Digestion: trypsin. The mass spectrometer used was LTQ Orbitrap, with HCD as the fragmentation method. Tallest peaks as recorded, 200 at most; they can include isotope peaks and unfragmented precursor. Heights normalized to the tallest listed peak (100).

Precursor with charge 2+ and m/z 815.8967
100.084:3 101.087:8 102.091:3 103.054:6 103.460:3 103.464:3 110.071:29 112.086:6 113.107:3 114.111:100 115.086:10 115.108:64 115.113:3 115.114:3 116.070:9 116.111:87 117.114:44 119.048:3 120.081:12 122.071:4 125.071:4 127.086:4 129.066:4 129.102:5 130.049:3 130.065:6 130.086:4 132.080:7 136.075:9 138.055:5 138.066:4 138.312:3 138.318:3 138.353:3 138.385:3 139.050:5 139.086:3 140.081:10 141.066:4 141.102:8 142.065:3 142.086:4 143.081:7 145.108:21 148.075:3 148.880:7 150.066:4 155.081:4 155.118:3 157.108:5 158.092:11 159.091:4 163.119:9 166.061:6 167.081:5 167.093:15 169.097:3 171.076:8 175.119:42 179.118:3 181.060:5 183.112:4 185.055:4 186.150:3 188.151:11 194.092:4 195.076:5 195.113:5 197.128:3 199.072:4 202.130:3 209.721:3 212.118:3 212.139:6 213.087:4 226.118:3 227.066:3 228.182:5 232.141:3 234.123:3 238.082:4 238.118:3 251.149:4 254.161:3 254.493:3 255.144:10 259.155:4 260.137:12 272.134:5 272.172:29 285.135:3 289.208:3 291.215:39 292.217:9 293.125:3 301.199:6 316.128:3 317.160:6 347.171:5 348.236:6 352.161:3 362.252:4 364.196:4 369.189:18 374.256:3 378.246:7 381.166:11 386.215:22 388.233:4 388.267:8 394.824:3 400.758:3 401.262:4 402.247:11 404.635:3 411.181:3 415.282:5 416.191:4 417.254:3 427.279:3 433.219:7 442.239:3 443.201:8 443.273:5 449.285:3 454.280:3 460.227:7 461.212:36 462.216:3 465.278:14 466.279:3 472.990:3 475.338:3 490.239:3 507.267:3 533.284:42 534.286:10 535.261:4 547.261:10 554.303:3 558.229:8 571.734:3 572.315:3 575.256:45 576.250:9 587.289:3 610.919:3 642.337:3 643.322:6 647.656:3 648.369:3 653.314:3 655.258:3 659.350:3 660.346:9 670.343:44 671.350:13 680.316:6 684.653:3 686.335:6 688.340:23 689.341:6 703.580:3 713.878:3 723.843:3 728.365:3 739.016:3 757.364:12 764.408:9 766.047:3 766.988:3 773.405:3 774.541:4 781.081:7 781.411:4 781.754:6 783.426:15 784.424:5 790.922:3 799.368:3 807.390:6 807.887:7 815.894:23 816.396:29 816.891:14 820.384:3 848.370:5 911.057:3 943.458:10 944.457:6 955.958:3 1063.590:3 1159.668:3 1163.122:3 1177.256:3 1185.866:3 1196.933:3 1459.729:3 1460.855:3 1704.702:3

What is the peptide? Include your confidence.
[iTRAQ4plex]-DSNNLC[Carbamidomethyl]LHFNPR
Estimated probability: 0.99

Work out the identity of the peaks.
| m/z | ion |
|---|---|
| 110.07 | immonium H |
| 112.09 | immonium R-NH3 |
| 114.11 | reporter ion |
| 115.11 | reporter ion |
| 115.11 | reporter ion |
| 115.11 | reporter ion |
| 116.11 | reporter ion |
| 117.11 | reporter ion |
| 120.08 | immonium F |
| 145.11 | intact tag |
| 157.11 | y1-H2O |
| 158.09 | y1-NH3 |
| 175.12 | y1 |
| 232.14 | a1 |
| 251.15 | internal LH |
| 254.16 | y2-H2O |
| 255.14 | y2-NH3 |
| 260.14 | b1 |
| 272.17 | y2 |
| 285.14 | internal HF |
| 316.13 | internal SNN |
| 347.17 | b2 |
| 369.19 | y3-NH3 |
| 386.22 | y3 |
| 411.18 | internal C[Carbamidomethyl]LH |
| 433.22 | a3 |
| 443.20 | b3-H2O |
| 461.21 | b3 |
| 462.22 | b3 isotope |
| 533.28 | y4 |
| 534.29 | y4 isotope |
| 547.26 | a4 |
| 558.23 | b4-NH3 |
| 575.26 | b4 |
| 653.31 | y5-NH3 |
| 660.35 | a5 |
| 670.34 | y5 |
| 671.35 | y5 isotope |
| 680.32 | b10++ |
| 686.34 | y11++ |
| 688.34 | b5 |
| 689.34 | b5 isotope |
| 783.43 | y6 |
| 784.42 | y6 isotope |
| 807.39 | parent-NH3++ |
| 807.89 | parent-NH3++ isotope |
| 815.89 | parent++ |
| 816.40 | parent++ isotope |
| 816.89 | parent++ 2nd isotope |
| 848.37 | b6 |
| 943.46 | y7 |
| 944.46 | y7 isotope |

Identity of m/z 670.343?
Peak m/z 670.343 -> y5: the last 5 residues (HFNPR), charge 1+.